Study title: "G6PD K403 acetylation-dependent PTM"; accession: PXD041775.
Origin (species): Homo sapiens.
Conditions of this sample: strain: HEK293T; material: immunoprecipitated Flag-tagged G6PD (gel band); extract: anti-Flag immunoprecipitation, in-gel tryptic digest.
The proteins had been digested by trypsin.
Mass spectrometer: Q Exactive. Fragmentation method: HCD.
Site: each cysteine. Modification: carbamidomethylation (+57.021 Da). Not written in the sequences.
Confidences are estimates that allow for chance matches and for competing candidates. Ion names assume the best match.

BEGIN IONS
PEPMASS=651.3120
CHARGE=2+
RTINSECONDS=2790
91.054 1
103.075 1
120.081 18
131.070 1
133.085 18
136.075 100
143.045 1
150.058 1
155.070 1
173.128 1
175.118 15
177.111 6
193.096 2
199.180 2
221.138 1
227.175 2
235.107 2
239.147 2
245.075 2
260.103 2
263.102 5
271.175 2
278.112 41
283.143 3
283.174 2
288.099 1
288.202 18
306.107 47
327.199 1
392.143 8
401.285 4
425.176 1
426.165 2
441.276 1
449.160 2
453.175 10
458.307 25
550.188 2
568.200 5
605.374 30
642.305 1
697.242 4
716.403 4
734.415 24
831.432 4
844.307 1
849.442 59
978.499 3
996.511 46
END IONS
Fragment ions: 175.118 is y1 +R | 288.202 is y2 +I | 401.285 is y3 +I | 458.307 is y4 +G | 605.374 is y5 +F | 734.415 is y6 +E | 849.442 is y7 +D | 996.511 is y8 +F | 143.045 is b2 +(fo)-GG | 306.107 is b3 +Y | 453.175 is b4 +F | 568.200 is b5 +D | 697.242 is b6 +E | 844.307 is b7 +F | 271.175 is y2-NH3 | 441.276 is y4-NH3 | 716.403 is y6-H2O | 831.432 is y7-H2O | 978.499 is y8-H2O | 288.099 is b3-H2O | 550.188 is b5-H2O | 278.112 is a3 | 425.176 is a4 | 642.305 is precursor-H2O++ | 199.180 is int II-CO | 227.175 is int II | 235.107 is int FD-CO | 245.075 is int DE | 263.102 is int FD | 392.143 is int FDE | 426.165 is int YFD | 120.081 is imm. F | 136.075 is imm. Y
Proposed sequence: (fo)-GGYFDEFGIIR
ID confidence: probable, 85%
Runners-up: -
Modified residues: formylation on the N-terminus; Theoretical neutral mass: 1300.6088 Da; Precursor error: +0.5 ppm; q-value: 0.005